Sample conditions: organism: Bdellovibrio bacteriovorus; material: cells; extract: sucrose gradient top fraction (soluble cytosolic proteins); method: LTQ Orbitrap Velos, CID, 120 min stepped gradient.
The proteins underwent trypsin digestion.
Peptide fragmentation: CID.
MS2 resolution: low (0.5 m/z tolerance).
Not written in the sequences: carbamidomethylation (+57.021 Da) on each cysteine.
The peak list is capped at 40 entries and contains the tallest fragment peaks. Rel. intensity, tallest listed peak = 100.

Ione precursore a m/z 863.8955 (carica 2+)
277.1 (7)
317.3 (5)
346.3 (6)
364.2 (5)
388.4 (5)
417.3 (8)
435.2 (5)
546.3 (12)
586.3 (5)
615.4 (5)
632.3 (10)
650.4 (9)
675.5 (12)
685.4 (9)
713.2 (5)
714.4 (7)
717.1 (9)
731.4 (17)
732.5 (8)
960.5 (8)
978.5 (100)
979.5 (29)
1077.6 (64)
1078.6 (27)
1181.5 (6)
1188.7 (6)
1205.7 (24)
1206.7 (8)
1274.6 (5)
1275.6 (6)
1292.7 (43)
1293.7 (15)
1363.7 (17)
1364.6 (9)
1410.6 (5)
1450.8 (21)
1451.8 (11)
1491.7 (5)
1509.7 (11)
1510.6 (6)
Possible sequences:
#1 M(ox)ESASQVESSEGTAVAK [confident, 99%]
Intensity explained: 95%
Bonds covered: 11 of 16
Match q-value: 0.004
Species: Bdellovibrio bacteriovorus
Peak annotations: 277.1 b2, 317.3 y3, 346.3 b3-H2O, 364.2 b3, 388.4 y4, 417.3 b4-H2O, 435.2 b4, 546.3 y6, 632.3 b6-H2O, 650.4 b6, 675.5 y7, 717.1 y15-H2O 2+, 731.4 b7-H2O, 732.5 b7-H2O iso1, 960.5 y10-H2O, 978.5 y10, 979.5 y10 iso1, 1077.6 y11, 1078.6 y11 iso1, 1181.5 b11, 1188.7 y12-NH3, 1205.7 y12, 1206.7 y12 iso1, 1274.6 y13-H2O, 1275.6 y13-NH3, 1292.7 y13, 1293.7 y13 iso1, 1363.7 y14, 1364.6 y14 iso1, 1410.6 b14, 1450.8 y15, 1451.8 y15 iso1, 1491.7 b15-H2O, 1509.7 b15, 1510.6 b15 iso1